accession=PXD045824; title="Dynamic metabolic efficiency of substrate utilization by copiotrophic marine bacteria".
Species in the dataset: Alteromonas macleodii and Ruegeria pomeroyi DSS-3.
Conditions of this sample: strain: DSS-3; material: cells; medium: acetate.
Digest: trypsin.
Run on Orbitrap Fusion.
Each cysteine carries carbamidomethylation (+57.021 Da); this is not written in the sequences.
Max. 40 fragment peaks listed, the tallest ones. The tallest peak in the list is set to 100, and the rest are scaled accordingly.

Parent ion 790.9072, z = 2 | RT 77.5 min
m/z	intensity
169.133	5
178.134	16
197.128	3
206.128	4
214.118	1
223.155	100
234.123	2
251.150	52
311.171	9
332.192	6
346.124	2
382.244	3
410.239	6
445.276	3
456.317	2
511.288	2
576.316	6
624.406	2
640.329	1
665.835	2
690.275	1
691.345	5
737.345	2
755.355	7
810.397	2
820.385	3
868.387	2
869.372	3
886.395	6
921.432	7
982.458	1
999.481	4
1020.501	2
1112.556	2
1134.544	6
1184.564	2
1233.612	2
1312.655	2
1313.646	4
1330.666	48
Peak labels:
| m/z | ion |
|---|---|
| 223.155 | a2 |
| 251.150 | b2 |
| 1330.666 | y12 |
| 311.171 | PVN internal |
| 921.432 | y8 |
| 576.316 | y5 |
| 410.239 | PVNV internal |
| 332.192 | y3 |
| 1134.544 | y10 |
| 169.133 | PV-CO internal |
| 691.345 | y6 |
| 1313.646 | y12-NH3 |
| 445.276 | y4 |
| 197.128 | PV internal |
| 820.385 | y7 |
| 1312.655 | y12-H2O |
| 1020.501 | y9 |
| 665.835 | y12²⁺ |
| 511.288 | PVNVT internal |
| 1233.612 | y11 |
| 346.124 | TED internal |
| 214.118 | VN internal |
| 640.329 | PVNVTE internal |
Suggested sequence: HIPVNVTEDMIGQK
Reliability: confident, 99%
Mods: none
Elemental formula: C68H113N19O22S
Theoretical neutral mass: 1579.8028 Da
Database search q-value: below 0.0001
Species: Ruegeria pomeroyi